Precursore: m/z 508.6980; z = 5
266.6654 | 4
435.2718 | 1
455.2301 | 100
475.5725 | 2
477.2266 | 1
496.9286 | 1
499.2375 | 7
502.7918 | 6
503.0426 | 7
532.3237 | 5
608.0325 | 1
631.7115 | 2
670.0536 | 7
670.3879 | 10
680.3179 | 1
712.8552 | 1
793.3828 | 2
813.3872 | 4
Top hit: M[Oxidation]KKLPNKRVVRLDGVAADPLRF
How sure: 60%
Other candidates: something unlisted 40%
Matched peaks: y3 at 435.27, y4 at 532.32, y4 2+ at 266.67, b16 3+ at 608.03, b17 3+ at 631.71, b18 3+ at 670.05, b18 3+ isotope at 670.39

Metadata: organism=Chlamydomonas reinhardtii. Sample conditions: run type: fraction series; strain: UTEX 90; material: whole-cell native extract; treatment: DSSO crosslinking (0.5 mM, 1 hour); extract: size exclusion chromatography fraction of native extract; fraction: SEC fraction 15. The proteins had been digested by chymotrypsin. Tandem mass spectra were obtained on Orbitrap Fusion Lumos by means of CID fragmentation.